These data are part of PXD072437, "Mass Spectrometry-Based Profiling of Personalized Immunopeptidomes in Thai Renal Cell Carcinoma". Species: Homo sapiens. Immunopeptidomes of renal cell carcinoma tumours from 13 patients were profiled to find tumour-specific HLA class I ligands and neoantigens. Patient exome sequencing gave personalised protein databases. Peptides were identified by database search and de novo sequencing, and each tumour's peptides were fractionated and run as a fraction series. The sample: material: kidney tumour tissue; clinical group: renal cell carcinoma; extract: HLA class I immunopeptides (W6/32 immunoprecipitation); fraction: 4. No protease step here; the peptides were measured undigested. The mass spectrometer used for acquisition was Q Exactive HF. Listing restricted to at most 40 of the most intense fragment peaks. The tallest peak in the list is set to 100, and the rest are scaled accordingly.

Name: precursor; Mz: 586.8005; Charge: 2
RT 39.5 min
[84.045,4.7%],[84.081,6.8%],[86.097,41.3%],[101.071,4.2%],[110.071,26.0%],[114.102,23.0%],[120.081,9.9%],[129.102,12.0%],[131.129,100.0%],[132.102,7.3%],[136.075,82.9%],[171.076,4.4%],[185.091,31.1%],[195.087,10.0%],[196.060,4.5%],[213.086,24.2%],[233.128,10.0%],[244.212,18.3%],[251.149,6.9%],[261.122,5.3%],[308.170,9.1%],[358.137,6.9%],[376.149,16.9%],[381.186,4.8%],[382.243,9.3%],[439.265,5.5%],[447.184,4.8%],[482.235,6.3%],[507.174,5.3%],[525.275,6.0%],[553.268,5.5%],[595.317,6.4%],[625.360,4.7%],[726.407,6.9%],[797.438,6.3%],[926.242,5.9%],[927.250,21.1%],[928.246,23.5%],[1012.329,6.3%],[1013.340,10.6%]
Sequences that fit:
1) DPYATSVGHLI 0.99
PTMs: none
Formula: C53H81N13O17
Theoretical neutral mass: 1171.5873 Da
Precursor error: -0.8 ppm
Intensity explained: 53%
From protein: TOM1-like protein 1 (TOM1L1, O75674)
Location: 9-19
Protein's organism: Homo sapiens
Observed mass: 1171.586 Da
Fragment annotation: 86.097 = imm(L/I), 110.071 = imm(H), 132.102 = y1, 136.075 = imm(Y), 185.091 = a2, 195.087 = int. GH, 213.086 = b2, 233.128 = int. PY-CO, 251.149 = int. HL, 261.122 = int. PY, 308.170 = int. GHL, 358.137 = b3-H2O, 376.149 = b3, 381.186 = int. SVGH, 382.243 = y3, 439.265 = y4, 447.184 = b4, 625.360 = y6, 726.407 = y7, 797.438 = y8